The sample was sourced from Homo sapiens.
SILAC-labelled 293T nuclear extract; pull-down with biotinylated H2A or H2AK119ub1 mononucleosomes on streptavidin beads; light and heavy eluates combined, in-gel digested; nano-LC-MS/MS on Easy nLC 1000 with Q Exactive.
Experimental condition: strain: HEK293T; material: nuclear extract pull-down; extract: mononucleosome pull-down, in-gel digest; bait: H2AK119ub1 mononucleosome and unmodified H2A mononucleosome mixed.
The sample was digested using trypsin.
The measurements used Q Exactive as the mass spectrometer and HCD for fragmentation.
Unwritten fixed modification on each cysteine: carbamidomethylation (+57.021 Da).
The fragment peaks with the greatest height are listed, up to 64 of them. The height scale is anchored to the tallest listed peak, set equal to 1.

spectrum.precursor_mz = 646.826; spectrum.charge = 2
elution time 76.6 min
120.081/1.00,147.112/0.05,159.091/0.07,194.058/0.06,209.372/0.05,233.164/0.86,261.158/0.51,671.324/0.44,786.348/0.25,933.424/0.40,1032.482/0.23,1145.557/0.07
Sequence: FLVFDWNWR[+10.0083] - very high, 99%
Modified residues: a heavy SILAC label on R9 | Chemical formula: C59[13C]6H83N11[15N]4O13 | Monoisotopic mass: 1291.6377 Da | Bonds covered: 5 of 8 | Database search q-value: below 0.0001 | Species: Homo sapiens
Ion assignments: 120.081 is Imm-F, 159.091 is Imm-W, 233.164 is a2+, 261.158 is b2+, 671.324 is y4+, 786.348 is y5+, 933.424 is y6+, 1032.482 is y7+, 1145.557 is y8+